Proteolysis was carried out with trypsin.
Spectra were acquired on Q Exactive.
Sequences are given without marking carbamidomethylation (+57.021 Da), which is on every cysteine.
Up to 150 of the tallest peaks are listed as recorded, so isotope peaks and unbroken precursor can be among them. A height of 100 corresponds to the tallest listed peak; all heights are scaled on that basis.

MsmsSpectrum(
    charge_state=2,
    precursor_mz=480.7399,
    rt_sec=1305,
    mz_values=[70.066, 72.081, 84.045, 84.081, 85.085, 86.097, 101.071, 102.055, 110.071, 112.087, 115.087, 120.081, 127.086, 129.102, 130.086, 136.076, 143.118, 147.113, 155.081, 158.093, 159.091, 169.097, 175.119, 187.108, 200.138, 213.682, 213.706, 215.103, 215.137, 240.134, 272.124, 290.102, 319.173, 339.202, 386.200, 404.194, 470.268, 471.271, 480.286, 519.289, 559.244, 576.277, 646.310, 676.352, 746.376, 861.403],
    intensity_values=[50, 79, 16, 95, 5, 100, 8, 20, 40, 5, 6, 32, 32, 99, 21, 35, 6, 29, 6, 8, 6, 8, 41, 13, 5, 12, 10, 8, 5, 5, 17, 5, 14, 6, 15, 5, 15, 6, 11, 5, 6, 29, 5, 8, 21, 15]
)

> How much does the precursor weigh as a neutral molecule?
959.465 Da, the result of (m/z minus 1.00728) times 2.

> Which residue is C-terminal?
R, arginine.

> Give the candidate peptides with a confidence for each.
VDGLQESGR [confident]

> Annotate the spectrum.
ion	m/z
immonium L/I	86.097
immonium V	72.081
y1	175.119
y5	576.277
y7	746.376
immonium E	102.055
b3	272.124
immonium E-18	84.045
y8	861.403
y3	319.173
a2	187.108
immonium Q	101.071
b2	215.103
y1-17	158.093
y5-17	559.244
immonium R-17	112.087

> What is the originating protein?
Adenylosuccinate synthetase (DPMN_101528, A0A9D4R8E1), residues 173 to 181 (other genes whose proteins hold it: 1).

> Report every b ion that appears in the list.
b2 and b3.